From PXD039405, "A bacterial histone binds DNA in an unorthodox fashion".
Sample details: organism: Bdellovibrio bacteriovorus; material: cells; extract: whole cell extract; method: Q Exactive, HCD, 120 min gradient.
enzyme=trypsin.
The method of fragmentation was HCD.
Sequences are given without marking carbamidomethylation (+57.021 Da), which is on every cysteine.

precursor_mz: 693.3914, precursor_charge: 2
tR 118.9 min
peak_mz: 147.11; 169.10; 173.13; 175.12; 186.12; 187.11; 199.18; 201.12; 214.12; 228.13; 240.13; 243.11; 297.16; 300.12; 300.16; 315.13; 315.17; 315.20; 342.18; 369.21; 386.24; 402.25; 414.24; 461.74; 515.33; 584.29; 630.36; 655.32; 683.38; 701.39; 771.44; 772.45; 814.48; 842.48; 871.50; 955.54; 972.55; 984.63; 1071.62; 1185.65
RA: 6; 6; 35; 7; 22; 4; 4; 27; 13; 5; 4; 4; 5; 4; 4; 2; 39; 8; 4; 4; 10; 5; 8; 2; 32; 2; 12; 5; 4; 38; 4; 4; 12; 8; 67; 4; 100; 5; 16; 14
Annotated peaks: y1+ (175.12), y3+ (402.25), y4+ (515.33), y5+ (630.36), y6+ (701.39), y7+ (814.48), y8+ (871.50), y9+ (972.55), y10+ (1071.62), y11+ (1185.65), b2+ (201.12), b3+ (315.17), b4+ (414.24), y6-H2O+ (683.38), b3-H2O+ (297.16), a2+ (173.13), a4+ (386.24), NV-CO internal (186.12), NV internal (214.12), LN internal (228.13), IAD internal (300.16)
Peptide: SLNVTGIADLNIR
Confidence: high
Modifications: none; Formula: C59H104N18O20; Precursor error: +0.6 ppm; Matched intensity: 85%; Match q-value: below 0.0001; Protein's organism: Bdellovibrio bacteriovorus